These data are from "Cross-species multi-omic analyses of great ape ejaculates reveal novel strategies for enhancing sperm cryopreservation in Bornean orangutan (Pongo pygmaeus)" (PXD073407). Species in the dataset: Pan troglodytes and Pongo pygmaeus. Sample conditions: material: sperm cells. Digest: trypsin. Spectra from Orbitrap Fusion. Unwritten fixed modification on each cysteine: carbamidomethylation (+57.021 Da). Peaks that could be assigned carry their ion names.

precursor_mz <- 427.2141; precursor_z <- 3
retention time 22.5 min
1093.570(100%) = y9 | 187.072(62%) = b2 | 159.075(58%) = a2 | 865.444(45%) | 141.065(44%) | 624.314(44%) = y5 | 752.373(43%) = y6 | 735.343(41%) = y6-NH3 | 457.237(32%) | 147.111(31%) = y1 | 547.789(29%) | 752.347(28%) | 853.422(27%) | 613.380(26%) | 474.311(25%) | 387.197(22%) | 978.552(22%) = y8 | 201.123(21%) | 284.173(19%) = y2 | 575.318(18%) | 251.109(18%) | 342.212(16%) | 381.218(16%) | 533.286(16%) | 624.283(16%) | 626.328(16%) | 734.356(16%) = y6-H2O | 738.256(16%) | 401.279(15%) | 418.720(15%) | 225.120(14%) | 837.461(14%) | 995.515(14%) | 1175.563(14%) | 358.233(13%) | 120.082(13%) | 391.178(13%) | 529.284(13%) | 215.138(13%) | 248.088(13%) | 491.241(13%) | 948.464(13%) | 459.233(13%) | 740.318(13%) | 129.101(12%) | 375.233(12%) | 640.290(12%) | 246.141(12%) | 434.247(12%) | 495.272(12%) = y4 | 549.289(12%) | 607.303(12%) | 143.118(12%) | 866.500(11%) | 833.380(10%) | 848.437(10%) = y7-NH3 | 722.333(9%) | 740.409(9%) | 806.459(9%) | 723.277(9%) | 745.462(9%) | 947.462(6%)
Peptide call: GEDLLQENPHK, probability 0.99
Modifications: none; Precursor error: +0.0 ppm; Explained intensity: 36%; Bond coverage: 7 of 10; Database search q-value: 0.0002; Protein: Tetratricopeptide repeat protein 39B (TTC39D, A0A2I3TDM7); Neutral mass: 1278.620 Da; Residues the ladder does not order: G1-E2, N8-P9